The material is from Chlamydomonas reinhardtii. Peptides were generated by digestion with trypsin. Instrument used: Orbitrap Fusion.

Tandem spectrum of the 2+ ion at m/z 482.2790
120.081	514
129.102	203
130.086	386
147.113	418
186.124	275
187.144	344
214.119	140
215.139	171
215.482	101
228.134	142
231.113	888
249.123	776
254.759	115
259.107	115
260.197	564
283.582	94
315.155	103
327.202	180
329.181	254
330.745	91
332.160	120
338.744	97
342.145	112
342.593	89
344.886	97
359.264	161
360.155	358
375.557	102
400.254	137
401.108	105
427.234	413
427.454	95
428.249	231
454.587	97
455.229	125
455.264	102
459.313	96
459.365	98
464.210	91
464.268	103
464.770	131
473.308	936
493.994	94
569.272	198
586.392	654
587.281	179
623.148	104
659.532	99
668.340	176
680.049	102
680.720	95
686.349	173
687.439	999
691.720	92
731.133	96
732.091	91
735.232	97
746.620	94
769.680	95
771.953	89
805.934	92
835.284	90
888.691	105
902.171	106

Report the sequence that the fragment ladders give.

The precursor at m/z 482.2790, charge 2+, has a neutral mass of 962.543 Da.

y ions in order from the C-terminus, measured from water plus a proton (19.018):
y1 147.113: +128.095 = K
y2 260.197: +113.084 = L/I
y3 359.264: +99.067 = V
y4 473.308: +114.044 = N
y5 586.392: +113.084 = L/I
y6 687.439: +101.047 = T
Subtract the last y ion from the whole peptide (MH+): 276.11 = a gap that may be E + F (this step gives no order)

Putting the steps together: {276.11}TLNVLK. This is not a full sequence. Mass does not tell L from I, so L stands for either.

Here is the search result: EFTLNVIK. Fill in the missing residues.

276.11 = EF (calculated 276.111)
Peptide mass: 962.544 Da (calculated).

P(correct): 0.99
Interpreted peaks: 120.081: imm F, 129.102: y1-18, 130.086: y1-17, 147.113: y1, 186.124: internal-NV-28, 187.144: internal-TL-28, 214.119: internal-NV, 215.139: internal-TL, 228.134: internal-LN, 249.123: a2, 259.107: b2-18, 260.197: y2, 327.202: internal-LNV, 329.181: internal-TLN, 359.264: y3, 360.155: b3-18, 428.249: internal-TLNV, 473.308: y4, 586.392: y5, 587.281: b5-18, 686.349: b6-18, 687.439: y6